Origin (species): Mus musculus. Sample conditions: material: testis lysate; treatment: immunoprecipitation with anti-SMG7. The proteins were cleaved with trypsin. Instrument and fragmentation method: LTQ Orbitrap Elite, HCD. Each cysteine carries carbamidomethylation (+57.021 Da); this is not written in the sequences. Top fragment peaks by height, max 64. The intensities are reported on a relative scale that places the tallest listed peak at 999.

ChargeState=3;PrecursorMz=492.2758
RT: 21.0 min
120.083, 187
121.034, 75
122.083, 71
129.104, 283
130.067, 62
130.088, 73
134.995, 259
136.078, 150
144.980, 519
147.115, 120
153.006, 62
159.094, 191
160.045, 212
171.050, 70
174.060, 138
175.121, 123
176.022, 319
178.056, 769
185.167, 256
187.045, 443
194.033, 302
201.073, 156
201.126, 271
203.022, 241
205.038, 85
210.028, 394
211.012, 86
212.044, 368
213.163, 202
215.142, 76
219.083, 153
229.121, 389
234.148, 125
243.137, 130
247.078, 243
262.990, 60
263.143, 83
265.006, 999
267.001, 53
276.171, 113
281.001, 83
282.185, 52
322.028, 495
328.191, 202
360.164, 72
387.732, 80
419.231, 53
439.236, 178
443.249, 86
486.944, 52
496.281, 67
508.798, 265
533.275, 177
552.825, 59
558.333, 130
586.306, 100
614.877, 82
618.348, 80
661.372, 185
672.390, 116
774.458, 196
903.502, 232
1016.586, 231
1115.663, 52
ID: MDLVLELKNNASK - 90%
Monoisotopic mass: 1473.7861 Da
Error: +13.2 ppm
Intensity explained: 26%
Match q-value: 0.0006
Taxon: Mus musculus
Order taken from the database: N10-A11
Peak assignments: y1 = 147.115; y2 = 234.148; y4 = 419.231; y5 = 533.275; y6 = 661.372; y7 = 774.458; y7²⁺ = 387.732; y8 = 903.502; y9 = 1016.586; y9²⁺ = 508.798; y10 = 1115.663; y10²⁺ = 558.333; y11²⁺ = 614.877; y12²⁺ = 672.390; b2 = 247.078; b3 = 360.164; y1-H2O = 129.104; y1-NH3 = 130.088; y8-H2O²⁺ = 443.249; a2 = 219.083; int DLV = 328.191